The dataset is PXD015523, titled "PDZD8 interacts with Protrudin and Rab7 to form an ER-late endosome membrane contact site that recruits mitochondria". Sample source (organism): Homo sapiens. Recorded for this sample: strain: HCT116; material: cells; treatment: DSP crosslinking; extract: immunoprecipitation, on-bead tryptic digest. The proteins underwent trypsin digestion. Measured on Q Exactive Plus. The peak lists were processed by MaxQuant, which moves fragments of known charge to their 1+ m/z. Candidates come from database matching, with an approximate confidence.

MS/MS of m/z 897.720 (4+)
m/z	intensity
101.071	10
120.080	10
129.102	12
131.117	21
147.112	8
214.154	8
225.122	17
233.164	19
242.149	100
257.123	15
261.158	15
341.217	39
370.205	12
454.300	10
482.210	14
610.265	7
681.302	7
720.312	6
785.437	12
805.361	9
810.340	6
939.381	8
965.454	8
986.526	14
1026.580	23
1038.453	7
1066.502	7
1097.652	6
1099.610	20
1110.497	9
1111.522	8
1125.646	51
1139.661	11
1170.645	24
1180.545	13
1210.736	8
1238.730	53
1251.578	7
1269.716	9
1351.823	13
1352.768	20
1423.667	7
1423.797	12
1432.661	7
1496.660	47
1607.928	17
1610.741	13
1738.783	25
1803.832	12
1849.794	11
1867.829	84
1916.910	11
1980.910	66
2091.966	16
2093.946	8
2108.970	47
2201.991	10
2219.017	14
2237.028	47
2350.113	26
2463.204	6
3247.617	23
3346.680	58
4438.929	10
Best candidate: IQVLTDKIDVLLQQIEELGSEGKVEEAQGMM[Oxidation]K [weak] or IQVLTDKIDVLLQQIEELGSEGKVEEAQGM[Oxidation]MK [weak]
Source protein: Luc7-like protein 3 (LUC7L3, O95232) | Protein positions: 129-160 | Taxon: Homo sapiens
Peak identities (top candidate):
147.112	y1
482.210	y4
610.265	y5
681.302	y6
810.340	y7
939.381	y8
1038.453	y9
1496.660	y14
1738.783	y16
1867.829	y17
1980.910	y18
2108.970	y19
2237.028	y20
2350.113	y21
2463.204	y22
3247.617	y29
3346.680	y30
242.149	b2
341.217	b3
454.300	b4
1026.580	b9
1125.646	b10
1238.730	b11
1351.823	b12
1607.928	b14
129.102	y1-H2O
1432.661	y14-CH4SO
1803.832	y17-CH4SO
1916.910	y18-CH4SO
2219.017	y20-H2O
1110.497	y20-NH3 2+
225.122	b2-NH3
214.154	a2
1097.652	a10
1210.736	a11
257.123	QQ internal
370.205	LQQ internal
101.071	imm. Q